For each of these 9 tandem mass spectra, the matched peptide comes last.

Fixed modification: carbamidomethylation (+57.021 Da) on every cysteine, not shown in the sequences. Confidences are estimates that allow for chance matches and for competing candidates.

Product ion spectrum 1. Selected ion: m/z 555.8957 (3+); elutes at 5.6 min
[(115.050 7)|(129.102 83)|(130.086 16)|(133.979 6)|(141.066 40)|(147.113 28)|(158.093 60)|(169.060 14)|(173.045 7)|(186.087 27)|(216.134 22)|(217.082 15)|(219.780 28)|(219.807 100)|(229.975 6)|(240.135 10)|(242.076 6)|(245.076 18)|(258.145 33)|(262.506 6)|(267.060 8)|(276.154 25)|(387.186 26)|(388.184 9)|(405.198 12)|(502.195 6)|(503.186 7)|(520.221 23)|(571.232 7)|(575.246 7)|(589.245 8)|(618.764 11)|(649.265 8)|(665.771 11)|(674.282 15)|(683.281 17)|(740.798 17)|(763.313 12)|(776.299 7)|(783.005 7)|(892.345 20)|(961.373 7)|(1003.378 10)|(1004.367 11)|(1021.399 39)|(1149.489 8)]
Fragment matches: 129.102 -> y_1-H2O; 158.093 -> a_2; 1021.399 -> y_8; 258.145 -> y_2-H2O; 147.113 -> y_1; 186.087 -> b_2; 387.186 -> y_3-H2O; 276.154 -> y_2; 520.221 -> y_4; 216.134 -> SK internal; 892.345 -> y_7; 245.076 -> DE internal; 740.798 -> y_12²⁺; 683.281 -> y_11²⁺; 130.086 -> y_1-NH3; 674.282 -> y_11-H2O²⁺; 217.082 -> ES internal; 169.060 -> b_2-NH3; 763.313 -> y_6; 405.198 -> y_3; 618.764 -> y_10²⁺; 1004.367 -> y_8-NH3; 1003.378 -> y_8-H2O; 649.265 -> y_5; 1149.489 -> y_9; 575.246 -> y_9²⁺; 502.195 -> y_8-H2O²⁺
What it could be: {"NADESKEENEDEEK": 0.99}
Modified residues: none
Monoisotopic mass: 1664.6649 Da
Precursor error: +0.2 ppm
Matched intensity: 67%
Cleavages seen: 12 of 13
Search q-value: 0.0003
Species: Plasmodium falciparum

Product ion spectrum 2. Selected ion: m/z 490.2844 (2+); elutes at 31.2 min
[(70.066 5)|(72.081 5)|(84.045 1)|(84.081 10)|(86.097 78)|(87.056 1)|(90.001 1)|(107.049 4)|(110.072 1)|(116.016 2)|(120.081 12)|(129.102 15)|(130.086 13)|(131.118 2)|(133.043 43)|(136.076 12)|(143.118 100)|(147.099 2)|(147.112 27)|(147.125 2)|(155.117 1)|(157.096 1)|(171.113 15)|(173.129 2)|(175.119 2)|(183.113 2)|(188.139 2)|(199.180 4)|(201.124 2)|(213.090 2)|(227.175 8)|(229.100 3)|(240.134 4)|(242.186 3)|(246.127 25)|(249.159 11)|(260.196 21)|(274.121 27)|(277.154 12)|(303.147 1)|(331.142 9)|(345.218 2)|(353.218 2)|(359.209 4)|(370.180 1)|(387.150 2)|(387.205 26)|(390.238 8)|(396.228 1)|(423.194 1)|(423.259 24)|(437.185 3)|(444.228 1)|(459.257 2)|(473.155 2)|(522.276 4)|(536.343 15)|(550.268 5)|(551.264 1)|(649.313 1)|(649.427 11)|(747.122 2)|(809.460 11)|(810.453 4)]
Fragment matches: 143.118 -> a_2; 86.097 -> imm(L/I); 133.043 -> imm(C(cam)); 147.112 -> y_1; 274.121 -> LC internal; 387.205 -> LCL internal; 246.127 -> LC-CO internal; 423.259 -> y_3; 260.196 -> y_2; 171.113 -> b_2; 129.102 -> y_1-H2O; 536.343 -> y_4; 130.086 -> y_1-NH3; 277.154 -> IY internal; 136.076 -> imm(Y); 249.159 -> IY-CO internal; 809.460 -> y_6; 649.427 -> y_5; 84.081 -> imm(K-NH3); 331.142 -> b_3; 390.238 -> LIY internal; 227.175 -> LI internal; 550.268 -> CLIY internal; 199.180 -> LI-CO internal; 242.186 -> y_2-H2O; 444.228 -> b_4; 303.147 -> a_3
What it could be: {"GLCLIYLK": 0.99}
Modified residues: only the fixed ones
Monoisotopic mass: 978.5572 Da
Precursor error: -3.0 ppm
Matched intensity: 85%
Cleavages seen: 6 of 7
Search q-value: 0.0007
Species: Plasmodium falciparum

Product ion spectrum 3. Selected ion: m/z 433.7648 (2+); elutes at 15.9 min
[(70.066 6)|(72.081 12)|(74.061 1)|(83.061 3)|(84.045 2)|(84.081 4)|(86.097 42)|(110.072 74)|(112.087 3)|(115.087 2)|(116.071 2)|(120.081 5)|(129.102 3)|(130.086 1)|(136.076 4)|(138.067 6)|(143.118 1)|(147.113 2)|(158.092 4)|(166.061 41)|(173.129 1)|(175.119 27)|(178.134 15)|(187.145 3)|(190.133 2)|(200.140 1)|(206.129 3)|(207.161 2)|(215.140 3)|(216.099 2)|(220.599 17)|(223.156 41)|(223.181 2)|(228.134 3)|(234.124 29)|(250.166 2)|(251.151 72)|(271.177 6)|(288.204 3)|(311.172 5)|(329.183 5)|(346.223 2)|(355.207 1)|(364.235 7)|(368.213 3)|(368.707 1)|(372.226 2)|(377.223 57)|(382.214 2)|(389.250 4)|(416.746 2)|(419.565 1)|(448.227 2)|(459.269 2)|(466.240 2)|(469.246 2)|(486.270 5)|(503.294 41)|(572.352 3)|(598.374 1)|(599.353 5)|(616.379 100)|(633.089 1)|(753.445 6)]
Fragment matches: 616.379 -> y_5; 110.072 -> imm(H); 251.151 -> b_2; 377.223 -> y_6²⁺; 86.097 -> imm(L/I); 503.294 -> y_4; 223.156 -> a_2; 175.119 -> y_1; 364.235 -> b_3; 271.177 -> y_2-NH3; 753.445 -> y_6; 486.270 -> y_4-NH3; 329.183 -> LNT internal; 599.353 -> y_5-NH3; 311.172 -> LNT-H2O internal; 389.250 -> y_3; 158.092 -> y_1-NH3; 288.204 -> y_2; 228.134 -> LN internal; 187.145 -> TI-CO internal; 112.087 -> imm(R-NH3); 215.140 -> TI internal; 368.213 -> y_6-H2O²⁺; 216.099 -> NT internal; 372.226 -> y_3-NH3; 346.223 -> b_3-H2O; 466.240 -> HLNT internal; 200.140 -> LN-CO internal; 598.374 -> y_5-H2O; 74.061 -> imm(T); 368.707 -> y_6-NH3²⁺
What it could be: {"LHLNTIR": 0.99}
Modified residues: none
Monoisotopic mass: 865.5134 Da
Precursor error: +1.9 ppm
Matched intensity: 75%
Cleavages seen: 6 of 6
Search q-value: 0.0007
Species: Plasmodium falciparum

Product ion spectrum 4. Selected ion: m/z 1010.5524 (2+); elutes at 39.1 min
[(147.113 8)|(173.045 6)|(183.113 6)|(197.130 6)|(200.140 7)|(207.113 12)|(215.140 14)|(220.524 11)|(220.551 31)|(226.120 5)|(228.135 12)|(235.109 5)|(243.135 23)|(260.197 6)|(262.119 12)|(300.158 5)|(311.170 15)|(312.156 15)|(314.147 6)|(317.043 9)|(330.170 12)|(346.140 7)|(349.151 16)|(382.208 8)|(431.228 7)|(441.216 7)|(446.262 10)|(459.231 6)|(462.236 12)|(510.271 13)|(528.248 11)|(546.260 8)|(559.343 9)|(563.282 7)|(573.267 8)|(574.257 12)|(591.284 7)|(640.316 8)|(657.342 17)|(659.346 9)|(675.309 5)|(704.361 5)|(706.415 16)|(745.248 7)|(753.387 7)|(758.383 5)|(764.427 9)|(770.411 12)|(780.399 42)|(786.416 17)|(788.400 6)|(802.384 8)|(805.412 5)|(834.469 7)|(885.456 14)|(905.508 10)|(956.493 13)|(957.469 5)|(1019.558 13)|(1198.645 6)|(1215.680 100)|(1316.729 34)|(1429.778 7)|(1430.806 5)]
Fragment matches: 1215.680 -> y_11; 1316.729 -> y_12; 243.135 -> b_2; 657.342 -> PVNAQF internal; 349.151 -> SFN internal; 706.415 -> y_6; 312.156 -> b_3-H2O; 311.170 -> PVN internal; 215.140 -> a_2; 1019.558 -> y_9; 510.271 -> y_9²⁺; 330.170 -> b_3; 574.257 -> b_5-NH3; 262.119 -> FN internal; 228.135 -> NL internal; 462.236 -> SFNL internal; 207.113 -> SF-CO internal; 905.508 -> y_8; 446.262 -> y_4; 559.343 -> y_5; 147.113 -> y_1; 573.267 -> b_5-H2O; 382.208 -> PVNA internal; 200.140 -> NL-CO internal; 1429.778 -> y_13; 563.282 -> a_5; 834.469 -> y_7; 591.284 -> b_5; 197.130 -> PV internal; 314.147 -> NAQ internal; 459.231 -> b_4-H2O; 260.197 -> y_2; 1198.645 -> y_11-NH3; 704.361 -> b_6; 805.412 -> b_7; 235.109 -> SF internal; 300.158 -> IDA internal
What it could be: {"LESFNLTPVNAQFIDAIK": 0.90}
Modified residues: none
Monoisotopic mass: 2019.0677 Da
Precursor error: +11.2 ppm
Matched intensity: 64%
Cleavages seen: 13 of 17
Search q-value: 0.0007
Species: Plasmodium falciparum

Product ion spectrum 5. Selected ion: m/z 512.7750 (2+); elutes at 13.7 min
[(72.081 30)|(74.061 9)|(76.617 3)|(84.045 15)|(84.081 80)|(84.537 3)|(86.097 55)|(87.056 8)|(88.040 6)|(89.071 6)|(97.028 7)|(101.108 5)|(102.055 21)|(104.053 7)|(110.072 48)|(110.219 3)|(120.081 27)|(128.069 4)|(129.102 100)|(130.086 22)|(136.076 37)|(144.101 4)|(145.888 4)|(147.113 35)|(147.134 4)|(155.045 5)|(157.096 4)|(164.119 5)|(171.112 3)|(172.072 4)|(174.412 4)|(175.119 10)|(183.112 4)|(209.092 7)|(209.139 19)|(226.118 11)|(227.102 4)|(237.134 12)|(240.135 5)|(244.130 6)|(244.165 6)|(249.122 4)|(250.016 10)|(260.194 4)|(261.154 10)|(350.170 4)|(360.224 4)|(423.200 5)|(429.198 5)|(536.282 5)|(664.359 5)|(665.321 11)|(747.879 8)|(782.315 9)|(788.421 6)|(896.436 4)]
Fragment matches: 129.102 -> y_1-H2O; 84.081 -> imm(K-NH3); 86.097 -> imm(L/I); 110.072 -> imm(H); 147.113 -> y_1; 72.081 -> imm(V); 130.086 -> y_1-NH3; 102.055 -> imm(E); 209.139 -> a_2; 84.045 -> imm(E-H2O); 237.134 -> b_2; 665.321 -> b_6; 261.154 -> y_2; 87.056 -> imm(N); 88.040 -> imm(D); 244.130 -> y_2-NH3; 788.421 -> y_7; 101.108 -> imm(K); 429.198 -> DALE internal; 536.282 -> b_5; 423.200 -> b_4; 360.224 -> y_3
What it could be: {"HVDALEVNK": 0.99}
Modified residues: none
Monoisotopic mass: 1023.5349 Da
Precursor error: +0.5 ppm
Matched intensity: 68%
Cleavages seen: 6 of 8
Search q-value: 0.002
Species: Plasmodium falciparum

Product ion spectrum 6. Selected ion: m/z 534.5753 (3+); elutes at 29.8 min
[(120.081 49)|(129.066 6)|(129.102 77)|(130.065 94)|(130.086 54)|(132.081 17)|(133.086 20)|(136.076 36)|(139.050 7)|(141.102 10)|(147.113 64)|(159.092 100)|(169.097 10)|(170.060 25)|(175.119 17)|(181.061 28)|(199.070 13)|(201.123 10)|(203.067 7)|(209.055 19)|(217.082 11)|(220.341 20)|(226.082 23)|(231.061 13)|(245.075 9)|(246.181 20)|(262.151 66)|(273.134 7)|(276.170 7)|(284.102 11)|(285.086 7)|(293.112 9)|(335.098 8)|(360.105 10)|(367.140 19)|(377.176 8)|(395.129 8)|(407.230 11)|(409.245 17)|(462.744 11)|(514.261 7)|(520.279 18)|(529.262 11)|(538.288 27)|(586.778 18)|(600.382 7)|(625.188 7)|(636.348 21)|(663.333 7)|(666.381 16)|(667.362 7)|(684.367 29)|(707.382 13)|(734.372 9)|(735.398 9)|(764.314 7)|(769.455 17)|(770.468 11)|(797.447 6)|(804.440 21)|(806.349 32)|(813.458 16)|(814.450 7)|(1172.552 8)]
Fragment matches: 159.092 -> imm(W); 129.102 -> y_1-H2O; 147.113 -> y_1; 130.086 -> y_1-NH3; 120.081 -> imm(F); 136.076 -> imm(Y); 538.288 -> y_4; 226.082 -> b_2-H2O; 246.181 -> y_2; 586.778 -> y_9²⁺; 520.279 -> y_4-H2O; 409.245 -> y_3; 813.458 -> y_6; 666.381 -> y_5; 529.262 -> y_8²⁺; 407.230 -> y_6²⁺; 462.744 -> y_7-H2O²⁺; 360.105 -> DDE internal; 1172.552 -> y_9
What it could be: {"ENWDDEFKEYVK": 0.99}
Modified residues: none
Monoisotopic mass: 1600.7046 Da
Precursor error: -0.3 ppm
Matched intensity: 45%
Cleavages seen: 8 of 11
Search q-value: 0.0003
Species: Plasmodium falciparum

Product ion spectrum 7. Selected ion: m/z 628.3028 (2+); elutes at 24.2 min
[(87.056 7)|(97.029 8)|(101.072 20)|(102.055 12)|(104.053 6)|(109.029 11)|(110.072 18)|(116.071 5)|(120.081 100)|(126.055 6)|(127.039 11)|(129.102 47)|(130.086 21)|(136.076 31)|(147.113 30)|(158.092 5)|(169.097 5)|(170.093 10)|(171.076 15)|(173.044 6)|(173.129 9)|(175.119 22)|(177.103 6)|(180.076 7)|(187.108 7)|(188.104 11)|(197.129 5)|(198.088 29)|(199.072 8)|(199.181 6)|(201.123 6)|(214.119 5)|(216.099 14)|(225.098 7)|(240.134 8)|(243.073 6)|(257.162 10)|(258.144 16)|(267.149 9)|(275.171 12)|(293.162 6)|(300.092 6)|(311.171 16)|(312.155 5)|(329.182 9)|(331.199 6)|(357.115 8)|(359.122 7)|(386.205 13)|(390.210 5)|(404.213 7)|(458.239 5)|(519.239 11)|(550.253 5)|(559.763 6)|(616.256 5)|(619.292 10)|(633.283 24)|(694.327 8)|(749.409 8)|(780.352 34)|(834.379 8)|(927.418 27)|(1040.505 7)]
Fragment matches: 120.081 -> imm(F); 129.102 -> y_1-H2O; 780.352 -> y_6; 147.113 -> y_1; 198.088 -> b_2-H2O; 927.418 -> y_7; 633.283 -> y_5; 130.086 -> y_1-NH3; 101.072 -> a_1; 311.171 -> b_3-H2O; 258.144 -> y_2-NH3; 216.099 -> b_2; 386.205 -> y_3-H2O; 275.171 -> y_2; 102.055 -> imm(E); 519.239 -> y_4; 188.104 -> a_2; 619.292 -> prec-H2O²⁺; 257.162 -> y_2-H2O; 173.129 -> SI-CO internal; 329.182 -> b_3; 199.072 -> b_2-NH3; 834.379 -> b_7-H2O; 87.056 -> imm(N); 359.122 -> NDE internal; 1040.505 -> y_8; 404.213 -> y_3; 201.123 -> SI internal; 458.239 -> b_4-H2O; 312.155 -> b_3-NH3; 616.256 -> y_5-NH3
What it could be: {"QSIFFNDEQK": 0.99}
Modified residues: none
Monoisotopic mass: 1254.5881 Da
Precursor error: +2.4 ppm
Matched intensity: 66%
Cleavages seen: 8 of 9
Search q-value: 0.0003
Species: Plasmodium falciparum

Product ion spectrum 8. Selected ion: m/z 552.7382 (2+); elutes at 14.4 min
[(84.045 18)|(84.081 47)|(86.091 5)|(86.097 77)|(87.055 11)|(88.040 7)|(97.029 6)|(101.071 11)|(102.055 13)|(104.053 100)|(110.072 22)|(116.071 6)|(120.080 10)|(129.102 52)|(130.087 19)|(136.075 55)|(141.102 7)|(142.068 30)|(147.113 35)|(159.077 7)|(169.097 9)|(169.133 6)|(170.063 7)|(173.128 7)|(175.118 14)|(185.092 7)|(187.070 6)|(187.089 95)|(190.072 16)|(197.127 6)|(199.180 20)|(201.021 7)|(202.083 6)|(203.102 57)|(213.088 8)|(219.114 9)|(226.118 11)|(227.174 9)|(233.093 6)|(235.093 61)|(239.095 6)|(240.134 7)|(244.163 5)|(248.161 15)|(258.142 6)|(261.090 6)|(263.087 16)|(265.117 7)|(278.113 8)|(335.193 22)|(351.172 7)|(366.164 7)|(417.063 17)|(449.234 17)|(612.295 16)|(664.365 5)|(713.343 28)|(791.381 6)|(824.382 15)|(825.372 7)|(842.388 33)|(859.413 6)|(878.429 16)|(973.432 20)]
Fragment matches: 104.053 -> imm(M); 235.093 -> a_2; 136.075 -> imm(Y); 129.102 -> y_1-H2O; 84.081 -> imm(K-NH3); 147.113 -> y_1; 842.388 -> y_7; 713.343 -> y_6; 335.193 -> y_3; 973.432 -> y_8; 130.087 -> y_1-NH3; 84.045 -> imm(E-H2O); 449.234 -> y_4; 263.087 -> b_2; 612.295 -> y_5; 248.161 -> y_2; 824.382 -> y_7-H2O; 102.055 -> imm(E); 87.055 -> imm(N); 825.372 -> y_7-NH3
What it could be: {"MMETYNSTK": 0.99}
Modified residues: none
Monoisotopic mass: 1103.4627 Da
Precursor error: -0.8 ppm
Matched intensity: 50%
Cleavages seen: 8 of 8
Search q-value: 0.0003
Species: Plasmodium falciparum

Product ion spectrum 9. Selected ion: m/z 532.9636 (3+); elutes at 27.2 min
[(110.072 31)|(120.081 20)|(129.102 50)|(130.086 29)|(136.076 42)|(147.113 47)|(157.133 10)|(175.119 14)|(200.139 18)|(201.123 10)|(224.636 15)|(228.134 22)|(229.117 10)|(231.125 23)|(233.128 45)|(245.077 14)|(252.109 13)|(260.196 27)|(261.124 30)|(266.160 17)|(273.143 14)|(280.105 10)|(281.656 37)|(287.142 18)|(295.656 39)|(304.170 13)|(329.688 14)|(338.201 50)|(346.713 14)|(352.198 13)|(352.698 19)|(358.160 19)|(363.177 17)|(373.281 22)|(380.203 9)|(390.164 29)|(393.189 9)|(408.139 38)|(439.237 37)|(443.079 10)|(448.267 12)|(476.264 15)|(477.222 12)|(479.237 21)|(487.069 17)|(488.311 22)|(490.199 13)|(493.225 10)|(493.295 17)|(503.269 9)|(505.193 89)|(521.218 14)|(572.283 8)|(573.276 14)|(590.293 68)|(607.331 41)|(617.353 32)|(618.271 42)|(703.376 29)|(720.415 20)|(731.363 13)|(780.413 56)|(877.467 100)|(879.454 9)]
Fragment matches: 877.467 -> y_7; 505.193 -> PYED internal; 780.413 -> y_6; 129.102 -> y_1-H2O; 147.113 -> y_1; 233.128 -> PY-CO internal; 136.076 -> imm(Y); 607.331 -> b_5; 295.656 -> b_5-NH3²⁺; 408.139 -> YED internal; 439.237 -> y_7²⁺; 617.353 -> y_5; 110.072 -> imm(H); 261.124 -> PY internal; 130.086 -> y_1-NH3; 390.164 -> PYE internal; 260.196 -> y_2; 228.134 -> NL internal; 488.311 -> y_4; 373.281 -> y_3; 479.237 -> HNLN internal; 720.415 -> b_6; 358.160 -> EDL internal; 200.139 -> NL-CO internal; 493.295 -> b_4; 266.160 -> b_2; 363.177 -> b_3-NH3; 476.264 -> b_4-NH3; 245.077 -> ED internal; 252.109 -> HN internal; 731.363 -> PYEDLL internal; 304.170 -> b_5²⁺; 352.198 -> b_6-NH3²⁺; 201.123 -> DL-CO internal; 229.117 -> DL internal; 380.203 -> b_3
What it could be: {"KHNLNLPYEDLLK": 0.99}
Modified residues: none
Monoisotopic mass: 1595.8671 Da
Precursor error: +1.1 ppm
Matched intensity: 67%
Cleavages seen: 11 of 12
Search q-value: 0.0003
Species: Plasmodium falciparum

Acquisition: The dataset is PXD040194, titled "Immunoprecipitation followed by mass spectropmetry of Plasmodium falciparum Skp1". Sample from Plasmodium falciparum 3D7. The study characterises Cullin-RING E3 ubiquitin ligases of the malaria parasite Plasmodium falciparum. Proteolytic enzyme: trypsin. For these measurements the instrument was Q Exactive HF and fragmentation was done by HCD.